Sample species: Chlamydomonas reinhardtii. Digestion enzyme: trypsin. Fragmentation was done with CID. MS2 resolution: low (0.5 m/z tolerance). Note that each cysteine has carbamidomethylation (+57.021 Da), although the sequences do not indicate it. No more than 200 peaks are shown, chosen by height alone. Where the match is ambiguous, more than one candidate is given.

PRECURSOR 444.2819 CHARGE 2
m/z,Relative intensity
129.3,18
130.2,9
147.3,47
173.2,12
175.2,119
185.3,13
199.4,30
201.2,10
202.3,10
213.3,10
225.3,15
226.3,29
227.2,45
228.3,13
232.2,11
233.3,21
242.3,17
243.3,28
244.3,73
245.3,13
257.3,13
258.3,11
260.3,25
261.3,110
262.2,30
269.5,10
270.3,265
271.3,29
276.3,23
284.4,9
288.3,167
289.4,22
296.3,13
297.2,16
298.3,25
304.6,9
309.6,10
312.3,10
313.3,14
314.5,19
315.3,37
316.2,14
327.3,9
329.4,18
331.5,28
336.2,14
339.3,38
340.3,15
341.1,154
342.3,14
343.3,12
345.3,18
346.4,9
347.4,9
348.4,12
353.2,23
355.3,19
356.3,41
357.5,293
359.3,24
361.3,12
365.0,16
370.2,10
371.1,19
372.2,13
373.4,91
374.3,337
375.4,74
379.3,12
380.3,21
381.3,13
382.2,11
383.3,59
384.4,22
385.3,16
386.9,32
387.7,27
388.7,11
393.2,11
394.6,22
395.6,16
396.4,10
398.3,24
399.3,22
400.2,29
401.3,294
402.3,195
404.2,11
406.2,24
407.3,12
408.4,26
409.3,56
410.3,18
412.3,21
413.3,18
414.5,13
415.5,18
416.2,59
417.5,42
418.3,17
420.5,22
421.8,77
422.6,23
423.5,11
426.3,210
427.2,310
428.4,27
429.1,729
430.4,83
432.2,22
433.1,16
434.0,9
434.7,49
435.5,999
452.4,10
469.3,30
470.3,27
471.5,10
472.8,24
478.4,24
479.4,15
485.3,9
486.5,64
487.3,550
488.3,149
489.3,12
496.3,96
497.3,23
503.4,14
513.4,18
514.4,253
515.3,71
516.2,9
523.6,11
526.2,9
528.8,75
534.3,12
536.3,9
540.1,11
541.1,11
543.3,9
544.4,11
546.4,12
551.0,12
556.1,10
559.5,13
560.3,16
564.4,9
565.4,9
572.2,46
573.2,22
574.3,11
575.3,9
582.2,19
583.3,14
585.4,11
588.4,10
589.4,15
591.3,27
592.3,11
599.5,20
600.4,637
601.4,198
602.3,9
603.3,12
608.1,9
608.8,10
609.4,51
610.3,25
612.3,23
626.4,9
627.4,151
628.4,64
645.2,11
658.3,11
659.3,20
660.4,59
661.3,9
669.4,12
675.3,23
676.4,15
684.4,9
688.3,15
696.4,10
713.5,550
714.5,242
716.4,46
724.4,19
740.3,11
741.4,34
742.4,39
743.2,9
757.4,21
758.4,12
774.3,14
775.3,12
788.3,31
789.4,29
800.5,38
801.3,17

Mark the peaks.
b2 (175.2), y2 (261.3), b3-H2O (270.3), b3 (288.3), y3-H2O (356.3), y6²⁺ (357.5), y3 (374.3), y3 M+1 (375.4), b4-H2O (383.3), b4 (401.3), prec-H2O²⁺ (435.5), y4 (487.3), y4 M+1 (488.3), b5-H2O (496.3), b5-H2O M+1 (497.3), b5 (514.4), b5 M+1 (515.3), y5 (600.4), y5 M+1 (601.4), b6-H2O (609.4), b6-H2O M+1 (610.3), b6 (627.4), b6 M+1 (628.4), y6 (713.5), y6 M+1 (714.5), b7 (741.4), y7 (800.5), y7 M+1 (801.3)

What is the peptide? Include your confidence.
{"SSLLLLNK": "very strong, 99%"}